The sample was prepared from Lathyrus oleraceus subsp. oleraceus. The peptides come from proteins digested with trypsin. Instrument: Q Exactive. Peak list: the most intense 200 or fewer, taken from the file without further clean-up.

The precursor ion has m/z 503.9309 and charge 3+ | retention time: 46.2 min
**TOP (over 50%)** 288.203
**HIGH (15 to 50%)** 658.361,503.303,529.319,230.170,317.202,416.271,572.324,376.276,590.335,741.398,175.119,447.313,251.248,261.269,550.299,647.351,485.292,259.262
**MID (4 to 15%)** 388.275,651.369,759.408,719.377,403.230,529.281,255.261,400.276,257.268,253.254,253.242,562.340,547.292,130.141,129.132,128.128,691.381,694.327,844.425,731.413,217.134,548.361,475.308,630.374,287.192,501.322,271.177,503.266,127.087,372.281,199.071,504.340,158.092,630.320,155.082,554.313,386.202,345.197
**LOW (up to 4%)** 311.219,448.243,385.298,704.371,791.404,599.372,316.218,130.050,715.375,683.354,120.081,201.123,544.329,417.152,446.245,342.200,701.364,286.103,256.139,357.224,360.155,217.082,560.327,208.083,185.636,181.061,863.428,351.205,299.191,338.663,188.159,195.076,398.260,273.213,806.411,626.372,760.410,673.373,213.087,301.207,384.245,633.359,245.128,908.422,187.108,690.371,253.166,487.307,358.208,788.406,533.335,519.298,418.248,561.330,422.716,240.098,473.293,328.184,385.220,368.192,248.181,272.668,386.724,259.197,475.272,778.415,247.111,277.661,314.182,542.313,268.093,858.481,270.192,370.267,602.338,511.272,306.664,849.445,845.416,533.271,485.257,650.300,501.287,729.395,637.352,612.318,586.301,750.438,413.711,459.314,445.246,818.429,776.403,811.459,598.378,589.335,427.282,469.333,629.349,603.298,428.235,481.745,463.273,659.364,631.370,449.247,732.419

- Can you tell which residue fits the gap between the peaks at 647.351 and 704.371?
  The observed gap, 57.020, agrees with the residue mass of glycine (G), 57.021.

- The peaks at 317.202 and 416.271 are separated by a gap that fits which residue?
  The match is valine (V): gap 99.069, residue mass 99.068.

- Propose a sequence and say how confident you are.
  - (tmt)-SVSSESGPFN(deam)LR [almost certain, 99%]

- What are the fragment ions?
  175.119 (y1) | 288.203 (y2) | 403.230 (y3) | 550.299 (y4) | 647.351 (y5) | 704.371 (y6) | 791.404 (y7) | 317.202 (b1) | 416.271 (b2) | 590.335 (b4) | 719.377 (b5) | 806.411 (b6) | 863.428 (b7) | 158.092 (y1-NH3) | 270.192 (y2-H2O) | 271.177 (y2-NH3) | 385.220 (y3-H2O) | 386.202 (y3-NH3) | 533.271 (y4-NH3) | 630.320 (y5-NH3) | 398.260 (b2-H2O) | 485.292 (b3-H2O) | 572.324 (b4-H2O) | 701.364 (b5-H2O) | 788.406 (b6-H2O) | 845.416 (b7-H2O) | 388.275 (a2) | 475.308 (a3) | 562.340 (a4) | 691.381 (a5) | 778.415 (a6) | 127.087 (internal GP-CO) | 155.082 (internal GP) | 187.108 (internal VS) | 199.071 (internal SE-H2O) | 217.082 (internal SE) | 217.134 (internal PF-CO) | 245.128 (internal PF) | 360.155 (internal PFN(deam)) | 120.081 (immonium F) | 230.170 (cleaved tag) | 128.128 (reporter) | 129.132 (reporter) | 130.141 (reporter)

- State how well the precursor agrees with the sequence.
  A theoretical m/z of 503.9297 puts the error at +2.3 ppm.

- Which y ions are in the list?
  y1, y2, y3, y4, y5, y6 and y7.